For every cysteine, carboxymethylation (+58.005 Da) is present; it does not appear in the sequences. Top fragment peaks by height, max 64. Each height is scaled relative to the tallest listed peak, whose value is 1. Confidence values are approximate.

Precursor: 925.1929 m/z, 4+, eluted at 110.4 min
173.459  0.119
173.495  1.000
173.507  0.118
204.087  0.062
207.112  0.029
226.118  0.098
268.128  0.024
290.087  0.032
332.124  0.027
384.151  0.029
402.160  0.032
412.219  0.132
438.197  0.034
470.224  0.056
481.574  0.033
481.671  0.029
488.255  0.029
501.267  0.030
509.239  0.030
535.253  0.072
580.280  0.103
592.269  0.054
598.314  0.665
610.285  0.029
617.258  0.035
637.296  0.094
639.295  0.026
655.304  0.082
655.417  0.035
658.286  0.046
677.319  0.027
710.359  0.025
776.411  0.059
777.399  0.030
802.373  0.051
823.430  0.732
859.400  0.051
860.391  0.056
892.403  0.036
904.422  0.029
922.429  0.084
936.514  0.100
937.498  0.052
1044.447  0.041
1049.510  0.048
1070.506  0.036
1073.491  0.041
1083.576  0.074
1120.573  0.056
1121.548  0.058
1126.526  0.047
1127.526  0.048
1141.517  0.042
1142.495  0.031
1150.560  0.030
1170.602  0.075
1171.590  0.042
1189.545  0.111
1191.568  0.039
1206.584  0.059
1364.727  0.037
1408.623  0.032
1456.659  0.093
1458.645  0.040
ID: TGDAGPVGPP(+15.99)GP(+15.99)PGPP(+15.99)GP(+15.99)PGPPSGGFDFSFLPQPPQEK, probability 10%; else TGDAGPVGP(+15.99)PGPP(+15.99)GPP(+15.99)GP(+15.99)PGPPSGGFDFSFLPQPPQEK, probability 10%; else TGDAGPVGP(+15.99)PGP(+15.99)PGPP(+15.99)GPP(+15.99)GPPSGGFDFSFLPQPPQEK, probability 10%
These differ only in where the modification sits.
Precursor neutral mass: 3696.742 Da
Assigned peaks (best match):
823.430 y7+
598.314 y5+
412.219 y7++
1189.545 b14+
580.280 b7-H2O+
936.514 y8+
226.118 int(PQ)
637.296 b8-H2O+
1456.659 b17+
922.429 b11+
655.304 b8+
1170.602 y10+
1083.576 y9+
535.253 int(PP(+15.99)GP(+15.99)PG)
1206.584 y23++
1121.548 y21++
438.197 int(P(+15.99)GP(+15.99)PG)
402.160 b5+
501.267 y4+
384.151 b5-H2O+
904.422 b11-H2O+
268.128 int(GPP(+15.99))

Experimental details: Organism of origin: Sus scrofa. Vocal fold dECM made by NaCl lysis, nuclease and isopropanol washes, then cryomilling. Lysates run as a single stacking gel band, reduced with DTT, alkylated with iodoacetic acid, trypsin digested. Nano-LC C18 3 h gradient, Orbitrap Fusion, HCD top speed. Protein cleavage by trypsin. Mass spectrometer: Orbitrap Fusion.